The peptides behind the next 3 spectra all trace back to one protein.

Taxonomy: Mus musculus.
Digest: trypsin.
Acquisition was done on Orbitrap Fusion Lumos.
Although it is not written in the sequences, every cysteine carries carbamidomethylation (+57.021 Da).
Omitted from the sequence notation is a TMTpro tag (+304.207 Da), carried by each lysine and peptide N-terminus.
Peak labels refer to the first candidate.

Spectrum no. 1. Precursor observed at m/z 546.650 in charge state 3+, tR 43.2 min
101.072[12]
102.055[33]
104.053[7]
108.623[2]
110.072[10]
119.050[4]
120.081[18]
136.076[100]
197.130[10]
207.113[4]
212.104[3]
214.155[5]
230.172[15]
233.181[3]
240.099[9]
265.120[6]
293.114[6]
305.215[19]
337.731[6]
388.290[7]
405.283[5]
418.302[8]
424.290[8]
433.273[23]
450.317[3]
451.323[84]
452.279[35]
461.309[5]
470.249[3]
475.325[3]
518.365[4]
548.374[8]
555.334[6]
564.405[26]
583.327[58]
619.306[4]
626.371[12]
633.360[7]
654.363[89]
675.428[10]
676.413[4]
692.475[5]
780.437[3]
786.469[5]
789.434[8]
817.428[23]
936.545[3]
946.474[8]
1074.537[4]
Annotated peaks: 101.072 Q immonium; 102.055 E immonium; 104.053 M immonium; 120.081 F immonium; 136.076 Y immonium; 265.120 internal YE-28; 293.114 internal YE; 305.215 intact tag; 424.290 a1; 451.323 y1; 452.279 b1; 555.334 a2; 564.405 y2; 583.327 b2; 626.371 a3; 654.363 b3; 692.475 y3; 789.434 a4; 817.428 b4; 946.474 b5; 1074.537 b6
Assignment: FMAYEQIK
Confidence: secure, 99%
Also possible: none

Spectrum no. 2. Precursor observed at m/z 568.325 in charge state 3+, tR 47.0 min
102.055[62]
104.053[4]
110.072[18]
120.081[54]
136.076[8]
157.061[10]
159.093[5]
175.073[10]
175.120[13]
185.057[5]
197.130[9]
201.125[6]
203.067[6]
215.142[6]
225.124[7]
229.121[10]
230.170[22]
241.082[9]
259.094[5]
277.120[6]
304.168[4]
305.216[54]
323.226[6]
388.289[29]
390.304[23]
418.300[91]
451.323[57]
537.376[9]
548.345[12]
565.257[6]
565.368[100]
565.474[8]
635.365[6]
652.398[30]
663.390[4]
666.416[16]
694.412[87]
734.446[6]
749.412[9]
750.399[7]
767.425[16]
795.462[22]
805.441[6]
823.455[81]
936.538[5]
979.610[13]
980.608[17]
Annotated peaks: 102.055 E immonium; 120.081 F immonium; 175.073 internal DS-28; 185.057 internal DS-18; 201.125 internal LD-28; 203.067 internal DS; 229.121 internal LD; 241.082 internal EE-18; 259.094 internal EE; 277.120 internal FE; 305.216 intact tag; 390.304 a1; 418.300 b1; 451.323 y1; 537.376 a2; 565.368 b2; 635.365 y3-17; 652.398 y3; 666.416 a3; 694.412 b3; 749.412 y4-18; 750.399 y4-17; 767.425 y4; 795.462 a4; 805.441 b4-18; 823.455 b4; 936.538 b5
Assignment: LFEELDSNK
Confidence: secure, 99%
Also possible: none

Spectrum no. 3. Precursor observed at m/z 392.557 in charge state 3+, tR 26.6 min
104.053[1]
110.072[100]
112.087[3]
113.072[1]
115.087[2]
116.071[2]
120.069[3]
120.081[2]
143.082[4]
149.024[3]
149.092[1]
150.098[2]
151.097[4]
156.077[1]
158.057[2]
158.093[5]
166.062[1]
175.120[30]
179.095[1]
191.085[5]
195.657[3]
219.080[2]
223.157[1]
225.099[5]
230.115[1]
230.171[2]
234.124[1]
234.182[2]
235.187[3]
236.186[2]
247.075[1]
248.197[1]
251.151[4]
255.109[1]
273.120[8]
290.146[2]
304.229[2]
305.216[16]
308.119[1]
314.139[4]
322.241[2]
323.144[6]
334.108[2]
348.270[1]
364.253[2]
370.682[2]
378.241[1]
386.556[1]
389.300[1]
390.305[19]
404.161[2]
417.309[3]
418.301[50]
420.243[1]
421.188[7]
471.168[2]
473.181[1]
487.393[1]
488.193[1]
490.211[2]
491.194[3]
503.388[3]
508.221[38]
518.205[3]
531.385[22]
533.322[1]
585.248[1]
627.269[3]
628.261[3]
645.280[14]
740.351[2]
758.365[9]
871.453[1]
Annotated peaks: 104.053 M immonium; 110.072 H immonium; 112.087 R-17 immonium; 158.093 y1-17; 175.120 y1; 191.085 internal SM-28; 219.080 internal SM; 223.157 internal LH-28; 225.099 internal HS; 247.075 internal MD; 251.151 internal LH; 273.120 y2-17; 290.146 y2; 305.216 intact tag; 314.139 y5-18^2+; 323.144 y5^2+; 334.108 internal SMD; 370.682 y6-18^2+; 378.241 b4^2+; 386.556 prec-18^3+; 390.305 a1; 404.161 y3-17; 418.301 b1; 421.188 y3; 471.168 internal HSMD; 490.211 y4-18; 491.194 y4-17; 503.388 a2; 508.221 y4; 531.385 b2; 627.269 y5-18; 645.280 y5; 740.351 y6-18; 758.365 y6
Assignment: ILHSMDR
Confidence: secure, 99%
Also possible: none

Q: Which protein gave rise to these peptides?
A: Mitochondrial adenyl nucleotide antiporter SLC25A23 (Slc25a23, Q6GQS1).

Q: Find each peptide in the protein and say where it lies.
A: LFEELDSNK (17-25), ILHSMDR (120-126), FMAYEQIK (259-266).

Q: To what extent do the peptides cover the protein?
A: 5% (24 of 467 residues).